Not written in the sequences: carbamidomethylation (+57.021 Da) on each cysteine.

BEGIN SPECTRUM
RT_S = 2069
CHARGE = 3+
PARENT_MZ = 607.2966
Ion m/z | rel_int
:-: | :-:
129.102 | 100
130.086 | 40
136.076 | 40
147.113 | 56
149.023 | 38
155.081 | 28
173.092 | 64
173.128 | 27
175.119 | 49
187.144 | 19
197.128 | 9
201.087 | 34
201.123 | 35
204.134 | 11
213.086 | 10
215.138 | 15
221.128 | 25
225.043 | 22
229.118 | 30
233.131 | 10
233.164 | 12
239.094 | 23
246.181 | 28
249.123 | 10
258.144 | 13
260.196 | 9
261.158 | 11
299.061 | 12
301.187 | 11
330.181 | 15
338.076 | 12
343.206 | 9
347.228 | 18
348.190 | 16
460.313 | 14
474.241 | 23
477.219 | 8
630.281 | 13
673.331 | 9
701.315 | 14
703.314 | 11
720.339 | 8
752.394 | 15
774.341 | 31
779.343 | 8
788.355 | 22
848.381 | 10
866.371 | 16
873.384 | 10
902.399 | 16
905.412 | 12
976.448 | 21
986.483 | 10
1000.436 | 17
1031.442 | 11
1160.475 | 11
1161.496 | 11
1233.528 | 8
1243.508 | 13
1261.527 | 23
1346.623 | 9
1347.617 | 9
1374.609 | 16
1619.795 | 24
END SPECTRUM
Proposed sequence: AETSNRVDDNEETIVK
Estimated confidence: 0.90
Elemental formula: C73H122N22O32; Calculated mass: 1818.8595 Da; Precursor mass error: +4.6 ppm; Matched intensity: 31%; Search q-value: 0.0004; Measured neutral mass: 1818.868 Da; Order not shown by the fragments: A1-E2, T3-D8, D9-E12, T13-I14
Interpreted peaks: y1-H2O = 129.102; y1-NH3 = 130.086; y1 = 147.113; a2 = 173.092; b2 = 201.087; y2 = 246.181; y4 = 460.313; y8 2+ = 474.241; b14-NH3 2+ = 779.343; y14 = 1619.795

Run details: organism=Schistosoma mansoni. Experimental condition: material: male posterior third (back end); time: adult, 45 days after mouse infection; sex: male. Protease used: trypsin.